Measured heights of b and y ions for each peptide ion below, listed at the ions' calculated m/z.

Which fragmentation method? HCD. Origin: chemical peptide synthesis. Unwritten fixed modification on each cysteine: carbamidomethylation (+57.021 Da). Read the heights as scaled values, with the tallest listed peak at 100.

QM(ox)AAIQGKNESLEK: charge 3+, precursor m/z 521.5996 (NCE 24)
147.113	9	y1
276.101	6	b2
276.155	3	y2
347.138	1	b3
360.182	1	y6^2
389.239	1	y3
418.175	1	b4
422.721	1	b8^2
424.230	2	y7^2
452.740	20	y8^2
476.271	5	y4
516.770	51	y9^2
531.260	3	b5
544.264	1	b10^2
573.312	51	y10^2
587.780	1	b11^2
605.314	2	y5
608.830	46	y11^2
644.349	100	y12^2
659.318	1	b6
708.843	2	b13^2
716.340	1	b7
717.867	5	y13^2
719.357	8	y6
844.435	1	b8
847.452	1	y7
904.473	5	y8
1032.532	1	y9

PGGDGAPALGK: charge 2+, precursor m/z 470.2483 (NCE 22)
147.113	17	y1
155.081	51	b2
204.134	48	y2
212.103	28	b3
317.218	17	y3
327.130	80	b4
384.151	6	b5
388.255	4	y4
455.188	38	b6
485.308	62	y5
556.345	8	y6
613.367	61	y7
623.278	15	b8
728.394	15	y8
736.362	26	b9
785.415	56	y9
793.384	10	b10
842.437	100	y10

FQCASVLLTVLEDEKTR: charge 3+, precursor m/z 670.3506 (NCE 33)
175.119	17	y1
276.134	65	b2
276.167	10	y2
404.262	13	y3
436.165	10	b3
445.733	17	y7^2
495.267	6	y8^2
533.304	29	y4
545.791	11	y9^2
594.234	3	b5
602.333	12	y10^2
648.331	33	y5
658.875	14	y11^2
693.302	10	b6
708.409	6	y12^2
751.925	10	y13^2
777.374	58	y6
787.443	6	y14^2
806.387	6	b7
867.443	12	b15^2
867.459	12	y15^2
890.458	100	y7
989.526	52	y8
1090.574	90	y9
1203.658	56	y10
1316.742	32	y11
1415.810	5	y12
1502.842	7	y13

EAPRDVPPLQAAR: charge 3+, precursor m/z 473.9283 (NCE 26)
175.119	5	y1
201.087	3	b2
223.130	2	y4^2
246.156	5	y2
279.672	1	y5^2
285.138	2	b5^2
298.140	1	b3
317.193	23	y3
328.198	12	y6^2
334.672	9	b6^2
376.724	95	y7^2
383.198	60	b7^2
431.725	22	b8^2
445.252	75	y4
488.267	4	b9^2
552.296	1	b10^2
558.336	30	y5
561.823	1	y10^2
569.268	10	b5
587.814	1	b11^2
610.349	34	y11^2
623.333	1	b12^2
645.867	2	y12^2
655.389	100	y6
668.336	77	b6
752.441	20	y7
765.389	4	b7
975.526	6	b9

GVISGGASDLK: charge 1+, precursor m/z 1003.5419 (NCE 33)
147.113	16	y1
157.097	4	b2
260.197	57	y2
270.181	17	b3
357.213	19	b4
375.224	26	y3
414.235	4	b5
462.256	62	y4
471.256	9	b6
533.293	29	y5
542.293	20	b7
590.314	42	y6
629.325	14	b8
647.336	72	y7
734.368	100	y8
744.352	38	b9
847.452	48	y9
857.436	12	b10
946.520	3	y10

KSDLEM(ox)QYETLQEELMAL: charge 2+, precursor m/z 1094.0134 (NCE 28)
132.102	1	y1
203.139	8	y2
216.134	1	b2
331.161	2	b3
334.180	10	y3
444.245	5	b4
447.264	5	y4
573.288	9	b5
576.306	2	y5
621.271	9	b10^2
677.813	8	b11^2
705.349	3	y6
720.323	7	b6
741.843	25	b12^2
806.364	56	b13^2
833.407	5	y7
848.382	14	b7
870.885	100	b14^2
927.427	40	b15^2
992.948	12	b16^2
1011.445	12	b8
1028.466	9	b17^2
1140.488	14	b9
1241.535	9	b10
1354.620	18	b11
1482.678	4	b12

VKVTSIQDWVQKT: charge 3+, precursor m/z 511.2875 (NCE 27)
120.066	24	y1
188.613	1	y3^2
228.171	28	b2
238.147	8	y4^2
248.160	80	y2
258.163	8	b5^2
314.705	10	b6^2
327.239	14	b3
331.187	15	y5^2
376.219	57	y3
378.734	16	b7^2
388.701	4	y6^2
428.287	20	b4
436.248	10	b8^2
452.730	17	y7^2
475.287	89	y4
509.272	3	y8^2
515.319	67	b5
578.822	3	b10^2
628.403	63	b6
642.851	1	b11^2
652.846	2	y11^2
661.367	52	y5
716.893	7	y12^2
756.461	13	b7
776.394	100	y6
871.488	46	b8
904.452	34	y7
1057.568	15	b9
1104.568	2	y9
1156.636	8	b10
1284.695	3	b11